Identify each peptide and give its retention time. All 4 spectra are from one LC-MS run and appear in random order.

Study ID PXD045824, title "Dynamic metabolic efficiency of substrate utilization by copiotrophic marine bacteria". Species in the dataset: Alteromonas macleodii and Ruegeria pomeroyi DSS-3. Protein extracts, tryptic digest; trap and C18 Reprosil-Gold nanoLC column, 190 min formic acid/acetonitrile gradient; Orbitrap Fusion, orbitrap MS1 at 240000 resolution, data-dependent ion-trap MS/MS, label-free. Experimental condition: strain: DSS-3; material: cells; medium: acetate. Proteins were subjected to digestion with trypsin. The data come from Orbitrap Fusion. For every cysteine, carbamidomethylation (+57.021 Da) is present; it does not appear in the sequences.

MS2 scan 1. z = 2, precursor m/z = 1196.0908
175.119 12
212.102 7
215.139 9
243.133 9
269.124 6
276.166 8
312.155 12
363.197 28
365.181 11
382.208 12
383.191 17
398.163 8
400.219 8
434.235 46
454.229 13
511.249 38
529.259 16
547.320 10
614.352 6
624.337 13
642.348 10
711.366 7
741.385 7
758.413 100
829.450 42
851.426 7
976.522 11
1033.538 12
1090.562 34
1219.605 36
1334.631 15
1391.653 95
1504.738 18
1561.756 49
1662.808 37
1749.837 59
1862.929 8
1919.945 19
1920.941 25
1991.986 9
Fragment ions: 758.413 y7, 1391.653 y14, 1749.837 y18, 1561.756 y16, 434.235 y4, 829.450 y8, 511.249 b6-H2O, 1662.808 y17, 1219.605 y12, 1090.562 y11, 363.197 y3, 1920.941 y20 isotope, 1919.945 y20, 1504.738 y15, 383.191 b4-H2O, 529.259 b6, 1334.631 y13, 454.229 b5-H2O, 624.337 b7-H2O, 312.155 b3-H2O, 1033.538 y10, 175.119 y1, 976.522 y9, 642.348 b7, 547.320 y5, 243.133 b2, 215.139 a2, 1862.929 y19, 276.166 y2, 711.366 b8-H2O, 212.102 int PN, 741.385 y7-NH3, 614.352 a7
Peptide call: ELSAAGLSTGIGDEGGFAPNIASTR
ID confidence: 99%
Not ruled out: none in contention
Elution time: 104.3 minutes

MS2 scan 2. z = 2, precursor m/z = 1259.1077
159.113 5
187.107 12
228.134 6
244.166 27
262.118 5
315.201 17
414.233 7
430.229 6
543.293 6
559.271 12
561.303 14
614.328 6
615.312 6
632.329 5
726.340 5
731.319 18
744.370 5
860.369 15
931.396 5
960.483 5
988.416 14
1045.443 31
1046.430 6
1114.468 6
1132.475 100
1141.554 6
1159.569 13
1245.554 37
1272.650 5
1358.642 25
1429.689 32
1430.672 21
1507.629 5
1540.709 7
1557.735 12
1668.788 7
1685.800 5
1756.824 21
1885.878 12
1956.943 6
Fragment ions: 1132.475 y12, 1245.554 y13, 1429.689 y15, 1045.443 y11, 244.166 y2, 1358.642 y14, 1756.824 y18, 731.319 y7, 315.201 y3, 860.369 y8, 561.303 b5, 988.416 y10, 1159.569 b11, 187.107 b2, 1557.735 y16, 559.271 y5, 1885.878 y19, 1540.709 y16-NH3, 1668.788 y17-NH3, 414.233 b4, 543.293 b5-H2O, 430.229 y4, 1141.554 b11-H2O, 1956.943 y20, 614.328 b6-H2O, 615.312 b6-NH3, 228.134 int LN, 1114.468 y12-H2O, 262.118 int NF, 1685.800 y17, 159.113 a2, 632.329 b6, 960.483 b9, 1272.650 b12, 931.396 y9
Peptide call: SVLNFAEAQQALISGGAEGDEDAPK
ID confidence: 99%
Not ruled out: none in contention
Elution time: 114.2 minutes

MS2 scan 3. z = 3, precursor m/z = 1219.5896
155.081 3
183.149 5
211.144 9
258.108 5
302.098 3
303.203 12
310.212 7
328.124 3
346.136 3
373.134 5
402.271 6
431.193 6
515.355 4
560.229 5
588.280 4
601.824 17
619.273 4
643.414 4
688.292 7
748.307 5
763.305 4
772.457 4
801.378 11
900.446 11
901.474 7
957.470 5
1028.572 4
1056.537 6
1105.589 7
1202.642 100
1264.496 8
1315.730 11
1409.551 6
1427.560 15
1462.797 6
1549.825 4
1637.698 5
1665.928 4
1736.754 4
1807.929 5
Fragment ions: 1202.642 y11, 601.824 y11^2, 1427.560 b14, 303.203 y3, 1315.730 y12, 211.144 int PL, 1264.496 b13, 310.212 int PLV, 688.292 int PGFEEQ, 1105.589 y10, 1409.551 b14-H2O, 431.193 int PGFE, 1462.797 y13, 402.271 y4, 373.134 int DGEA, 748.307 b7, 183.149 int PL-CO, 258.108 int EQ, 1637.698 b16, 1807.929 y17, 772.457 y7, 515.355 y5, 619.273 b6, 1736.754 b17, 643.414 y6, 1549.825 y14, 155.081 int PG, 302.098 int DGE, 346.136 int GSNS
Peptide call: VDGEAFEGGSAEDYPLVLGSNSFIPGFEEQLVGVK
ID confidence: 99%
Not ruled out: none in contention
Elution time: 139.6 minutes

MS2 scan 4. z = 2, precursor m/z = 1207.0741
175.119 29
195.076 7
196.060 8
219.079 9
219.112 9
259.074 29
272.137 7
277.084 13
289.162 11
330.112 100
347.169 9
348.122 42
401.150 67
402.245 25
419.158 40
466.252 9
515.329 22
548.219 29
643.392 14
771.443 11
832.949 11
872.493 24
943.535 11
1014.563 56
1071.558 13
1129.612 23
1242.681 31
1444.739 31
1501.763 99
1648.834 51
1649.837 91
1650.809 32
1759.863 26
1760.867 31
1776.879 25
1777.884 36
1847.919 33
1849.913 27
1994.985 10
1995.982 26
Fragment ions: 330.112 b3-H2O, 1501.763 y14, 1649.837 y15 isotope, 401.150 b4-H2O, 1014.563 y9, 1648.834 y15, 348.122 b3, 419.158 b4, 1777.884 y16 isotope, 1847.919 y17, 1444.739 y13, 1760.867 y16-NH3 isotope, 1242.681 y11, 259.074 b2-H2O, 175.119 y1, 548.219 b5-H2O, 1759.863 y16-NH3, 402.245 y3, 1776.879 y16, 872.493 y7, 515.329 y4, 643.392 y5, 277.084 b2, 289.162 y2, 943.535 y8, 771.443 y6, 1994.985 y18, 219.079 int M[+15.9949]A, 347.169 int FAQ, 219.112 int AF, 272.137 y2-NH3
Peptide call: EM[+15.9949]AAFAQFGSDLDAATQQLLNR
ID confidence: 99%
Not ruled out: none in contention
Elution time: 137.3 minutes